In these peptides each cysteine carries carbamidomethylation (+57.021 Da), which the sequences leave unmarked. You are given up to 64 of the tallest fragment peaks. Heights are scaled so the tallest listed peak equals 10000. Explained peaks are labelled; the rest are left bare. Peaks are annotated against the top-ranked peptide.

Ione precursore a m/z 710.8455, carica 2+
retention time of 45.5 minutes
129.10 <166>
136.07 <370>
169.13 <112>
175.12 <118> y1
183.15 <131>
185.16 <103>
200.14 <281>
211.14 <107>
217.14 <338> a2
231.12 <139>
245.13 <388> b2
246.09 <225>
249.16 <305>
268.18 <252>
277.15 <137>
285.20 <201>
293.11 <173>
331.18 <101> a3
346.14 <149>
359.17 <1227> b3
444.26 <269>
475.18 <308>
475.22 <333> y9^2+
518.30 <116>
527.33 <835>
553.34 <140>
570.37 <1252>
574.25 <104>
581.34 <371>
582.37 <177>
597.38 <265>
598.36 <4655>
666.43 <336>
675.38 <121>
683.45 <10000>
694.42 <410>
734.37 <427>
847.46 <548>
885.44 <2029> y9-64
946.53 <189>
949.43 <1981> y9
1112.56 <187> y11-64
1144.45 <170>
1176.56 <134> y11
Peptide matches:
1) IMNIPGSEVTGM(ox)R 0.90
Molecular formula: C58H101N17O20S2
Monoisotopic mass: 1419.6850 Da
Precursor error: -6.0 ppm
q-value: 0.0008
Observed mass: 1419.676 Da
Order taken from the database: I1-M2, P5-M12

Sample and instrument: Enzymatic digestion was performed using trypsin. MS2 spectra: HCD, acquired on Orbitrap Fusion Lumos.